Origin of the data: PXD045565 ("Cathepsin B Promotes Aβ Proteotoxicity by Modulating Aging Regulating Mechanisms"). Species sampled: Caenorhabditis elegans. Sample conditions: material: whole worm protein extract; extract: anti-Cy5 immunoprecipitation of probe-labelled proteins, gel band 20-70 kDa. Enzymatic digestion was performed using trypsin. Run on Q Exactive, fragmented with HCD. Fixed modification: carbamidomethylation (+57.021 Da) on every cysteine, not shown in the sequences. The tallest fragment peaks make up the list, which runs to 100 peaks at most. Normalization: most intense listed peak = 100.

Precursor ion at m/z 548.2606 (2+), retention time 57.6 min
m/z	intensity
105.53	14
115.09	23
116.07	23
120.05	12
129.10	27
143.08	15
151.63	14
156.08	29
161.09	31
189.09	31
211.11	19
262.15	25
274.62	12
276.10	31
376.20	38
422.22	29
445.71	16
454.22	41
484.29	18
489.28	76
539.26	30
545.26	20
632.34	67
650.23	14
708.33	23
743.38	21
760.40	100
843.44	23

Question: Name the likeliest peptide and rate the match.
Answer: STM(ox)QE(me)LNSR [90%]

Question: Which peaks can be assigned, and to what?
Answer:
m/z 161.09: a2
m/z 189.09: b2
m/z 262.15: y2
m/z 276.10: int M(ox)Q
m/z 376.20: y3
m/z 422.22: y7-CH4SO 2+
m/z 445.71: y7-NH3 2+
m/z 454.22: y7 2+
m/z 489.28: y4
m/z 539.26: p-H2O 2+
m/z 632.34: y5
m/z 743.38: y6-NH3
m/z 760.40: y6